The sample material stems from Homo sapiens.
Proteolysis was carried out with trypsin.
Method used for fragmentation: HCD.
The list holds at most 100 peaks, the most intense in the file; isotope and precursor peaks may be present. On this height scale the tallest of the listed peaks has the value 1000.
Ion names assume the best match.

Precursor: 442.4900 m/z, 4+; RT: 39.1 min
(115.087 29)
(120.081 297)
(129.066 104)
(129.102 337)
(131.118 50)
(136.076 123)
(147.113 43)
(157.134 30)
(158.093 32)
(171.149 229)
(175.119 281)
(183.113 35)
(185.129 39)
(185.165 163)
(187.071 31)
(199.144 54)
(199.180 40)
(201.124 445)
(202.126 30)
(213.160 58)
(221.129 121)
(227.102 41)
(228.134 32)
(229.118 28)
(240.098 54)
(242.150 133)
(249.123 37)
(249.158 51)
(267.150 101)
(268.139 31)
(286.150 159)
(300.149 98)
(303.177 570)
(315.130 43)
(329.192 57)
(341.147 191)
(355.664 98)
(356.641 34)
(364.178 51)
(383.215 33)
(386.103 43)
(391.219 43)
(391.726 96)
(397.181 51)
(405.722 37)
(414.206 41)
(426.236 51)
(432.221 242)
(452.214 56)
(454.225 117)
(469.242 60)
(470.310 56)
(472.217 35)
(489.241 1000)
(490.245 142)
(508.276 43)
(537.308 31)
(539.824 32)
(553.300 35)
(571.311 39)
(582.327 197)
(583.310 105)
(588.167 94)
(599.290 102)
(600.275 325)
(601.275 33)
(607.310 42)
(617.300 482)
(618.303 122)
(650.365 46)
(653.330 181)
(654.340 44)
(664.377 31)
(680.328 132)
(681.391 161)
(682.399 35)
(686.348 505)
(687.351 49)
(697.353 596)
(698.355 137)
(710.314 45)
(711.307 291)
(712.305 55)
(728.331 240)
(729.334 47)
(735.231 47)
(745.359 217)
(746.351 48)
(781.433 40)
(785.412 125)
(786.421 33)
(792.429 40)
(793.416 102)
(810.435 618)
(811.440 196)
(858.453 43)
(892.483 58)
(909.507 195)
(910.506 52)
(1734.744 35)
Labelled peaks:
- 175.119: y1
- 303.177: y2
- 432.221: y3
- 489.241: y4
- 617.300: y5
- 745.359: y6
- 229.118: b2
- 583.310: b5
- 697.353: b6
- 810.435: b7
- 405.722: b7++
- 909.507: b8
- 158.093: y1-NH3
- 286.150: y2-NH3
- 414.206: y3-H2O
- 472.217: y4-NH3
- 599.290: y5-H2O
- 600.275: y5-NH3
- 300.149: y5-H2O++
- 728.331: y6-NH3
- 364.178: y6-H2O++
- 680.328: b6-NH3
- 792.429: b7-H2O
- 793.416: b7-NH3
- 892.483: b8-NH3
- 201.124: a2
- 185.165: internal IV-CO
- 187.071: internal GE
- 213.160: internal IV
- 227.102: internal PE
- 228.134: internal NI
- 242.150: internal LQ
- 315.130: internal QGE
- 341.147: internal PEN
- 469.242: internal KPEN
- 553.300: internal PENIV
- 202.126: a2 isotope
- 490.245: y4 isotope
- 601.275: y5-NH3 isotope
- 618.303: y5 isotope
- 698.355: b6 isotope
- 729.334: y6-NH3 isotope
- 811.440: b7 isotope
- 910.506: b8 isotope
Proposed sequence: DLKPENIVLQQGEQR
Estimated probability: 0.99
PTMs: none; Calculated mass: 1765.9323 Da; Mass error: -0.8 ppm; Intensity explained: 62%; Protein: Inhibitor of nuclear factor kappa-B kinase subunit beta (IKBKB, O14920); Location: 145-159; Taxon: Homo sapiens; Order taken from the database: D1-L2, K3-E5